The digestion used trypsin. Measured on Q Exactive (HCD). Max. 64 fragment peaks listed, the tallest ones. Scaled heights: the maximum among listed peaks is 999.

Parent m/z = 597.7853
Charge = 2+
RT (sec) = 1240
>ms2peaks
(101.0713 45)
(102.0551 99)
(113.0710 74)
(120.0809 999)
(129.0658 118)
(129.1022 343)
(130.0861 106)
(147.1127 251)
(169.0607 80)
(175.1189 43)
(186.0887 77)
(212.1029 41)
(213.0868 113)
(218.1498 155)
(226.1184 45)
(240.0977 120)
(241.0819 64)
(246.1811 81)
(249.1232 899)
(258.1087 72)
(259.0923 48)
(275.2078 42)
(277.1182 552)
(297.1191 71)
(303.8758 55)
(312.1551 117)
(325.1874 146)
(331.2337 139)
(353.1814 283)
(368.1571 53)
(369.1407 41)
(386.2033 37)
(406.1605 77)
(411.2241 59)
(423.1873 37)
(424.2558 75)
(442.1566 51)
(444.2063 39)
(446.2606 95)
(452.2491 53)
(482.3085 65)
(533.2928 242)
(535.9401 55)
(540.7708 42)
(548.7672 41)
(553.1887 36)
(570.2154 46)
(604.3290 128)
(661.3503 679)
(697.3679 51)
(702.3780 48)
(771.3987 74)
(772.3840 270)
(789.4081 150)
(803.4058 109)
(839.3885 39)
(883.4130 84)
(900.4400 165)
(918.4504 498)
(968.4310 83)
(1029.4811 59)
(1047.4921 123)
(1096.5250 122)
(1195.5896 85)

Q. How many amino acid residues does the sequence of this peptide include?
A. It has 11 residues.

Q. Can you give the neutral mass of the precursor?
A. 1193.556 Da; that is (m/z − 1.00728) times 2.

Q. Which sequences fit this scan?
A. FEEQGASDLAK
Estimated probability: 99%
Alternative assignments: n/a

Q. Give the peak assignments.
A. {"immonium F": 120.0809, "a2": 249.1232, "y7": 661.3503, "b2": 277.1182, "y9": 918.4504, "y1-H2O": 129.1022, "y8-NH3": 772.3840, "y1": 147.1127, "y5": 533.2928, "y9-H2O": 900.4400, "y2": 218.1498, "y8": 789.4081, "y3": 331.2337, "y6": 604.3290, "y10": 1047.4921, "int(EQ-H2O)": 240.0977, "int(GA)": 129.0658, "y1-NH3": 130.0861, "immonium E": 102.0551, "y4": 446.2606, "int(QG)": 186.0887, "b3": 406.1605, "y8-H2O": 771.3987, "int(EQ)": 258.1087, "int(EE-H2O)": 241.0819, "y10-H2O": 1029.4811, "int(EE)": 259.0923, "immonium Q": 101.0713, "y8-H2O++": 386.2033}